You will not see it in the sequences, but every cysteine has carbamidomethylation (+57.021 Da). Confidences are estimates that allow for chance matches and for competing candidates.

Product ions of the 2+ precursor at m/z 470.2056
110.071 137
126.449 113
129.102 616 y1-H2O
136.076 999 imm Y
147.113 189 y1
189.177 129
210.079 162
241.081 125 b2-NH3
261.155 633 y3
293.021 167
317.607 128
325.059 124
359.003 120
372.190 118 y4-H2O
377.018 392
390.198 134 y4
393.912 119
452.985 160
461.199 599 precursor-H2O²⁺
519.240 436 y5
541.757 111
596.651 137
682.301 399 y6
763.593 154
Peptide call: QEYEEGGK, firm
Mods: none; Calculated mass: 938.3981 Da; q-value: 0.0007

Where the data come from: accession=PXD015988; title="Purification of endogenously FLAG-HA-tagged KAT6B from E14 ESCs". Biological source: Mus musculus. Sample conditions: strain: E14 embryonic stem cells; material: nuclear extract; genotype: endogenous N-terminal FLAG-HA-tagged Kat6b; treatment: FLAG affinity purification, bait KAT6B; extract: anti-FLAG pull-down eluate, in-gel trypsin digest. The enzyme used for digestion was trypsin. Mass spectrometer: Orbitrap Fusion Lumos. Fragmentation method: HCD.